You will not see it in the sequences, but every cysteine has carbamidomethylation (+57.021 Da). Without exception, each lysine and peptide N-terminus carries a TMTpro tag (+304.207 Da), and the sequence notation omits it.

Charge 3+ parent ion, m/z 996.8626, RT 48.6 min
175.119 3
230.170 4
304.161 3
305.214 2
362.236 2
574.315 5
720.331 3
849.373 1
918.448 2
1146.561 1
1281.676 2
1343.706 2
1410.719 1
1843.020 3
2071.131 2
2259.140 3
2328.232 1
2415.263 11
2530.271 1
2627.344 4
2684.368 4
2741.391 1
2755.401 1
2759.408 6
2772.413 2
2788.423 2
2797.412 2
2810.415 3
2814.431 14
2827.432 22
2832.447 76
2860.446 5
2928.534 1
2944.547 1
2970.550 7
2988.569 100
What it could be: {"GPDSGAEVEKEKETWEER": "high, 99%"}
Intensity explained: 49% | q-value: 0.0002 | Neutral mass: 2987.566 Da
Peak labels: y1 = 175.119, y2 = 304.161, intact tag = 305.214, b1 = 362.236, b3 = 574.315, y5 = 720.331, y6 = 849.373, b7 = 918.448, b9 = 1146.561, y7 = 1281.676, y8 = 1410.719, y9 = 1843.020, y11 = 2071.131, y14 = 2328.232, y15 = 2415.263, y16 = 2530.271, y17 = 2627.344, b17-NH3 = 2797.412, parent = 2988.569

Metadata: Taxonomy: Rattus norvegicus. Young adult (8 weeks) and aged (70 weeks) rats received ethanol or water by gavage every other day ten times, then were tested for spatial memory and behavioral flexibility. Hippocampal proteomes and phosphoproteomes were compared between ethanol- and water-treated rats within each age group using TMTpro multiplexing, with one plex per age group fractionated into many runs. Experimental condition: material: hippocampus; time: young adult (8 weeks old at start); tmt mix: ethanol gavage and water gavage rats; fraction: 14. The peptides result from digestion with trypsin. Source instrument: Q Exactive HF.